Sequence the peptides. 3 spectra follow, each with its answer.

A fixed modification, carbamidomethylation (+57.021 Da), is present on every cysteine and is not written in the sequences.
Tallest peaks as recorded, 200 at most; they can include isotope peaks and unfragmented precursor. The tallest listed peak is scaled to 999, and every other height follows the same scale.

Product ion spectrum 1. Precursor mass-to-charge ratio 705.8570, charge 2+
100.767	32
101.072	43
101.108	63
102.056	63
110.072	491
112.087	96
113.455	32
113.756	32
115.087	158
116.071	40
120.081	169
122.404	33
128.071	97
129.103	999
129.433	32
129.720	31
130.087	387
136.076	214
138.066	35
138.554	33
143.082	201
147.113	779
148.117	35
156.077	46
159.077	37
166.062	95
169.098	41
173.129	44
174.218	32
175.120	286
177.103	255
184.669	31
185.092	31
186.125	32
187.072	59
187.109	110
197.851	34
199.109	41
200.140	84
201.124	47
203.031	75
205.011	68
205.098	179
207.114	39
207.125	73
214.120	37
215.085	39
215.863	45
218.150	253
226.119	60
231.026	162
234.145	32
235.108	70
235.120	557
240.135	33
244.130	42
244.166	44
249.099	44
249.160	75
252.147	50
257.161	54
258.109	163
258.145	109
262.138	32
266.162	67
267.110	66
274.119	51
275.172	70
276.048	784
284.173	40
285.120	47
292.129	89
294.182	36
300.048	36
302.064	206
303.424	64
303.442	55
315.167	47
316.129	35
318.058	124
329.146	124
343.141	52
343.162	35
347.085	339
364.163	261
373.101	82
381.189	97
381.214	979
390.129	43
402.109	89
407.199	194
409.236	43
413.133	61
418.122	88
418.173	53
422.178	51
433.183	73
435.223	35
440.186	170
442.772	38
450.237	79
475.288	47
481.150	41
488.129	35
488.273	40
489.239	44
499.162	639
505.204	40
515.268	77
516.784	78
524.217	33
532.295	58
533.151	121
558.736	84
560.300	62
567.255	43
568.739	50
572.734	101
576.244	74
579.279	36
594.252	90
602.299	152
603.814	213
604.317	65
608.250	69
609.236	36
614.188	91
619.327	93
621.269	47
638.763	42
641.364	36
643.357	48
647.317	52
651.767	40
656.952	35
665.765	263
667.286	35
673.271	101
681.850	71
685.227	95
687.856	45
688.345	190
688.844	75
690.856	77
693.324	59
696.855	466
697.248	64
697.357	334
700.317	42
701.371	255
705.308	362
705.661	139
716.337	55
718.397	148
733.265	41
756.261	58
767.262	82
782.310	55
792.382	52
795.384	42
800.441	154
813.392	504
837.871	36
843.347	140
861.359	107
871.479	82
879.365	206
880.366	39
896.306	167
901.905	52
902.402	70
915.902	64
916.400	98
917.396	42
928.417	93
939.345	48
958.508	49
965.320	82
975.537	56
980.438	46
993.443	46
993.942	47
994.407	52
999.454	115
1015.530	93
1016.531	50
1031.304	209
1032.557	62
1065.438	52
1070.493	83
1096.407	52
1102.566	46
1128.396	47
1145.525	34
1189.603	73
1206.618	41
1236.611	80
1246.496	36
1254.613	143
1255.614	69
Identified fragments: y1+ (175.120), y5+ (532.295), y6+ (619.327), y7+ (718.397), y8++ (409.236), y10+ (975.537), y10++ (488.273), y11+ (1032.557), y11++ (516.784), y12++ (560.300), y13+ (1206.618), y13++ (603.814), b2+ (205.098), b3+ (292.129), b7+ (594.252), b8+ (693.324), b9+ (792.382), b14+ (1236.611), y5-NH3+ (515.268), y6-NH3+ (602.299), y7-NH3+ (701.371), y8-NH3+ (800.441), y9-NH3+ (871.479), y10-NH3+ (958.508), y11-NH3+ (1015.530), y12-NH3+ (1102.566), y13-NH3+ (1189.603), b3-H2O+ (274.119), b5-H2O+ (418.173), b6-H2O+ (505.204), b7-H2O+ (576.244), a2+ (177.103), precursor-H2O++ (696.855), imm(R-NH3) (112.087), imm(F) (120.081), y13++ M+1 (604.317), precursor-H2O++ M+1 (697.357), y11-NH3+ M+1 (1016.531)
Likeliest peptide: GFSSGSAVVSGGSRR
ID confidence: almost certain

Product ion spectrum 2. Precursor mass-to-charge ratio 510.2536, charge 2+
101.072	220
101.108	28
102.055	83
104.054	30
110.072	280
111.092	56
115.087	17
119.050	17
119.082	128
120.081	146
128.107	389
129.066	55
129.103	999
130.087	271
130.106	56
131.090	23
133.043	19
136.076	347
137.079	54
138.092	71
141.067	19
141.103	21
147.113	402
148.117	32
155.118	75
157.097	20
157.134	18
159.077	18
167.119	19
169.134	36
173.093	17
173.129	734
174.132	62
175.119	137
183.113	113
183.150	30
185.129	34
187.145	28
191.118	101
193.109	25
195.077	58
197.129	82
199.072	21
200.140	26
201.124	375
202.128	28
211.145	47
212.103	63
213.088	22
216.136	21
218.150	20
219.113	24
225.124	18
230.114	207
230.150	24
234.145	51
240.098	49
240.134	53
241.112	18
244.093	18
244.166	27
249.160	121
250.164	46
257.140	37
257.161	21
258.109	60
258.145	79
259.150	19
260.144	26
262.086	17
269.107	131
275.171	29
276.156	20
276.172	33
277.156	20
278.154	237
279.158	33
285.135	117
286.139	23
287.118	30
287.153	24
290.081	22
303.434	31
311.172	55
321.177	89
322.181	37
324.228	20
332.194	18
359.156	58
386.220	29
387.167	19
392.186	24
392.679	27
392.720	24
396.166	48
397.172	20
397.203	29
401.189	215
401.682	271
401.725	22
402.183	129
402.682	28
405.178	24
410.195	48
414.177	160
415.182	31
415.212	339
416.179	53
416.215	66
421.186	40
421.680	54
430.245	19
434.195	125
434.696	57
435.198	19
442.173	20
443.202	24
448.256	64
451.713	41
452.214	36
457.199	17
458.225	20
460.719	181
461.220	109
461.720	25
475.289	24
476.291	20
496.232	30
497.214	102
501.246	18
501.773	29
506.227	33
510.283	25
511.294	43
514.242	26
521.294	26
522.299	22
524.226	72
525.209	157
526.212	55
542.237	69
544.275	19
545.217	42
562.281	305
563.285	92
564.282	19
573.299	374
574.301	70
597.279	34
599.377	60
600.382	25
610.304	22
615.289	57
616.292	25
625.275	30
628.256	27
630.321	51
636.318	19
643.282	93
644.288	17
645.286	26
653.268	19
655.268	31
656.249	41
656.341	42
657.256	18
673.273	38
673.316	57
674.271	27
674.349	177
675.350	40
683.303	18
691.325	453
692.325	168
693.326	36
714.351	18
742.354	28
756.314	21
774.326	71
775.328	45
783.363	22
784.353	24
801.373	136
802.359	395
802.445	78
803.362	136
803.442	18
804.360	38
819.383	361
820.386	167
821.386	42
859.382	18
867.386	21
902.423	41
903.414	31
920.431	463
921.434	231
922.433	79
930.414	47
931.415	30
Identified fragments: y1+ (147.113), y2+ (278.154), y3+ (415.212), y4+ (562.281), y5+ (691.325), y6+ (819.383), y6++ (410.195), y7+ (920.431), y7++ (460.719), b2+ (201.124), b4+ (458.225), b6+ (742.354), y1-H2O+ (129.103), y1-NH3+ (130.087), y2-H2O+ (260.144), y3-H2O+ (397.203), y4-H2O+ (544.275), y5-H2O+ (673.316), y6-H2O+ (801.373), y6-NH3+ (802.359), y6-H2O++ (401.189), y6-NH3++ (401.682), y7-H2O+ (902.423), y7-H2O++ (451.713), b2-H2O+ (183.113), b3-H2O+ (311.172), a2+ (173.129), precursor-H2O++ (501.246), internal TQ-H2O (212.103), internal TQ (230.114), internal QE-H2O (240.098), internal HM-CO (241.112), internal FH-CO (257.140), internal QE (258.109), internal HM (269.107), internal FH (285.135), internal TQE (359.156), internal QEF-H2O (387.167), internal EFH-H2O (396.166), internal QEF (405.178), internal EFH (414.177), internal FHM (416.179), internal TQEF (506.227), internal QEFH (542.237), internal EFHM (545.217), imm(Q) (101.072), imm(K) (101.108), imm(E) (102.055), imm(M) (104.054), imm(H) (110.072), imm(F) (120.081), y1-H2O+ M+1 (130.106), y1-NH3+ M+1 (131.090), y1+ M+1 (148.117), a2+ M+1 (174.132), b2+ M+1 (202.128), y2+ M+1 (279.158), internal FH M+1 (286.139), internal EFH-H2O M+1 (397.172), y6-NH3++ M+1 (402.183), y6-NH3++ M+2 (402.682), internal EFH M+1 (415.182), y3+ M+1 (416.215), y7-H2O++ M+1 (452.214), y7++ M+1 (461.220), y7++ M+2 (461.720), y4+ M+1 (563.285), y5+ M+1 (692.325), y5+ M+2 (693.326), y6-NH3+ M+1 (803.362), y6-NH3+ M+2 (804.360), y6+ M+1 (820.386), y6+ M+2 (821.386), y7+ M+1 (921.434), y7+ M+2 (922.433)
Likeliest peptide: VTQEFHMK
ID confidence: almost certain

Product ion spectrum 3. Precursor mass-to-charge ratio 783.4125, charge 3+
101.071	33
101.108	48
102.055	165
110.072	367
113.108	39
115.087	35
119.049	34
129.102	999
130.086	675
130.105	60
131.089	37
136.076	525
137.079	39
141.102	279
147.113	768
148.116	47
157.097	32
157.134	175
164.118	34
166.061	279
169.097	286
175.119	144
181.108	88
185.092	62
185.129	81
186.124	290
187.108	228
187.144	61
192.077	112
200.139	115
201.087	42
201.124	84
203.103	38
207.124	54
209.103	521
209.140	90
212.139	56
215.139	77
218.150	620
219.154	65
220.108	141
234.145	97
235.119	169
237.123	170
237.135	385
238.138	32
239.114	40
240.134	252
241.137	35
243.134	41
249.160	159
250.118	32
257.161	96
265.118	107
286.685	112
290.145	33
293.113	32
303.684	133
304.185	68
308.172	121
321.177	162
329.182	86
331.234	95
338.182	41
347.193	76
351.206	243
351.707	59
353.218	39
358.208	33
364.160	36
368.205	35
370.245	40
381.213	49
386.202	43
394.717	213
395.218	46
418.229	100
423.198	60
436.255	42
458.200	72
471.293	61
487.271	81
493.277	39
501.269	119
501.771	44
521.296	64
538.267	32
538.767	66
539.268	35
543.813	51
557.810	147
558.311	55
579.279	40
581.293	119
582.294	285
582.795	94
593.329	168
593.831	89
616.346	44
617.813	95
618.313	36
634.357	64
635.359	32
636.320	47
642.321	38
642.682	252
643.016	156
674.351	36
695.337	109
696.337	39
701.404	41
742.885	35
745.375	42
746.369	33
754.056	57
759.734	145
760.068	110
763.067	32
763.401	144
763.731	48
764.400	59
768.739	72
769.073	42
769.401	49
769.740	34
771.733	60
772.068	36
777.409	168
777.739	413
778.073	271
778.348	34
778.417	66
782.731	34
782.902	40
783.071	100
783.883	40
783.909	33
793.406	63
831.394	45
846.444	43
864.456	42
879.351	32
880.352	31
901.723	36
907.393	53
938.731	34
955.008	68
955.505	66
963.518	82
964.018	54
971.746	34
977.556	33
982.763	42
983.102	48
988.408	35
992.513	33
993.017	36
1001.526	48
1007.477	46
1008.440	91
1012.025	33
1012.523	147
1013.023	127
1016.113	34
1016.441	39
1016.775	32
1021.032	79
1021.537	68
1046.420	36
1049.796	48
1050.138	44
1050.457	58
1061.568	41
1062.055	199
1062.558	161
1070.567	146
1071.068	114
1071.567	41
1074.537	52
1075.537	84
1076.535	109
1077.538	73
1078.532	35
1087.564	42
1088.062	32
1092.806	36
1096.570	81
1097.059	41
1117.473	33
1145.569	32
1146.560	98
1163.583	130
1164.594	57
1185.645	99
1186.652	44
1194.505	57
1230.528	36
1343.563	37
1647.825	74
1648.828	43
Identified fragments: y1+ (175.119), y4++ (286.685), y5+ (701.404), y5++ (351.206), y9+ (1163.583), y9++ (582.294), y10++ (617.813), y11++ (674.351), y12++ (742.885), y13++ (793.406), y16++ (963.518), y17++ (1021.032), y18++ (1070.567), y19+++ (759.734), b2+ (209.103), b3+ (308.172), b4+ (423.198), b9+ (1001.526), b9++ (501.269), b10++ (557.810), b11+ (1185.645), b11++ (593.329), b15+ (1647.825), b19++ (1087.564), y9-H2O+ (1145.569), y9-NH3+ (1146.560), y16-NH3++ (955.008), y17-H2O++ (1012.025), y17-NH3++ (1012.523), y18-H2O++ (1061.568), y18-NH3++ (1062.055), a2+ (181.108), precursor-H2O+++ (777.409), precursor-NH3+++ (777.739), internal RTH (395.218), imm(Q) (101.071), imm(E) (102.055), imm(H) (110.072), imm(Y) (136.076), imm(Y) M+1 (137.079), y5++ M+1 (351.707), b9++ M+1 (501.771), b10++ M+1 (558.311), y9++ M+1 (582.795), b11++ M+1 (593.831), y10++ M+1 (618.313), y19+++ M+1 (760.068), precursor-NH3+++ M+1 (778.073), y16-NH3++ M+1 (955.505), y16++ M+1 (964.018), y17-NH3++ M+1 (1013.023), y17++ M+1 (1021.537), y18-NH3++ M+1 (1062.558), y18++ M+1 (1071.068), y18++ M+2 (1071.567), b19++ M+1 (1088.062), y9+ M+1 (1164.594), b11+ M+1 (1186.652), b15+ M+1 (1648.828)
Likeliest peptide: AHVDALRTHLAPYSDELRQR
ID confidence: almost certain

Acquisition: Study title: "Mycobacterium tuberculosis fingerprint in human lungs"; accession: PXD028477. The study's record names Homo sapiens and Mycobacterium tuberculosis H37Rv. Protein cleavage by trypsin. Mass spectrometer used: Q Exactive HF-X.